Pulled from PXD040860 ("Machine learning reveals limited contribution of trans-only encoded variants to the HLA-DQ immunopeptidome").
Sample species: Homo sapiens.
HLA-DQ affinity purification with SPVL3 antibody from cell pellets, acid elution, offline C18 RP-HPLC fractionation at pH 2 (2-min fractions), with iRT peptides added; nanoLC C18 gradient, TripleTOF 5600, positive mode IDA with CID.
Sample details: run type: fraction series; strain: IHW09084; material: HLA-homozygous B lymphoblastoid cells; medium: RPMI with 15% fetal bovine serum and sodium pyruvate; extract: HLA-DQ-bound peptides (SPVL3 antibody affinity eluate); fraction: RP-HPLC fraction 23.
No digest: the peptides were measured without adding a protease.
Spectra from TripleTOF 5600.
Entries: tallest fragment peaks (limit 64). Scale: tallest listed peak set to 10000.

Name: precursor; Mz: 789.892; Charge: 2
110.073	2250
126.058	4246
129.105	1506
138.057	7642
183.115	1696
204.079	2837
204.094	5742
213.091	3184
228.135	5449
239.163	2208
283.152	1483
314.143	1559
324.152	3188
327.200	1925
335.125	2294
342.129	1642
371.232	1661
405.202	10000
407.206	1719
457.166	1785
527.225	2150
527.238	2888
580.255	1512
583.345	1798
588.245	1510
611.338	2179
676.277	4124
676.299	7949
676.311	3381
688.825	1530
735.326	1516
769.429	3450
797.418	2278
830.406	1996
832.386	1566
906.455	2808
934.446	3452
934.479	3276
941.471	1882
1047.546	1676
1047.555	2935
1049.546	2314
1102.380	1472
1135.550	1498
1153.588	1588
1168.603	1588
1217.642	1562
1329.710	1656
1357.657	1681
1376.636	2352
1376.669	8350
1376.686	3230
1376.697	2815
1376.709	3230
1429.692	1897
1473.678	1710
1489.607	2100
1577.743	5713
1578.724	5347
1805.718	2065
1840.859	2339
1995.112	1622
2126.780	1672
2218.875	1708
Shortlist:
  LNVFHWHLVDDPS (probable, 90%)
Chemical formula: C74H103N19O20
Calculated monoisotopic mass: 1577.7627 Da
Intensity explained: 16%
Bond coverage: 7 of 12
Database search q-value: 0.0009
Protein's organism: Homo sapiens
Neutral mass: 1577.769 Da
Residues the ladder does not order: L1-N2, F4-H5, V9-D11, P12-S13
Peak labels: 228.135 (b2), 327.200 (b3), 611.338 (b5), 797.418 (b6), 934.479 (b7), 1047.555 (b8), 1376.669 (b11), 110.073 (Imm-H)